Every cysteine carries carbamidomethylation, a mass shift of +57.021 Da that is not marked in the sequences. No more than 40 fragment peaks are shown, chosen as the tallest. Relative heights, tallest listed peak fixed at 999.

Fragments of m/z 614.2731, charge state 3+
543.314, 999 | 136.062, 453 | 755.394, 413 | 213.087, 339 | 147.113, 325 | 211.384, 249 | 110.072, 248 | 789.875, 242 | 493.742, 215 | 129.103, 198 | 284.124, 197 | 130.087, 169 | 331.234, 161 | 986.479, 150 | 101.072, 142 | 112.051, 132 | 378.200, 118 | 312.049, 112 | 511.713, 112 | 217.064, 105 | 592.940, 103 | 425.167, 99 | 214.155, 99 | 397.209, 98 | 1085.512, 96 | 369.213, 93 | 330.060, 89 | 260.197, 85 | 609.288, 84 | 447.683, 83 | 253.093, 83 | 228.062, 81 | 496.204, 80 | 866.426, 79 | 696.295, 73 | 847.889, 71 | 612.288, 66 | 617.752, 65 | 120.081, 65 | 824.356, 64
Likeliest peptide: M(ox)N(deam)GALDHSDQPDPDAIK (90%)
Modifications: oxidation on M1 and deamidation on N2; Elemental formula: C75H117N21O31S; Mass error: +1.6 ppm; Matched intensity: 65%; Backbone bonds with an ion: 7 of 16; Protein: CUGBP Elav-like family member 2 (Celf2, Q9Z0H4); Protein positions: 25-41; Protein's organism: Mus musculus; Order not fixed by the main ion series: M1-N2, G3-H7, S8-Q10, P11-D12, P13-D14
Matched peaks: 147.113 y1, 260.197 y2, 331.234 y3, 543.314 y5, 755.394 y7, 378.200 y7++, 1085.512 y10, 789.875 y15++, 129.103 y1-H2O, 130.087 y1-NH3, 866.426 y8-NH3, 592.940 p-CH4SO+++, 213.087 int. PD, 253.093 int. DH, 284.124 int. PDA, 397.209 int. PDAI, 425.167 int. PDPD, 496.204 int. PDPDA, 609.288 int. PDPDAI, 101.072 immonium Q, 110.072 immonium H

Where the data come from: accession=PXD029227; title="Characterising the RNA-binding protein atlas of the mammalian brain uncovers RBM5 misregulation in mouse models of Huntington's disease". Organism of origin: Mus musculus. Proteins were digested with trypsin. Fragmentation mode: HCD.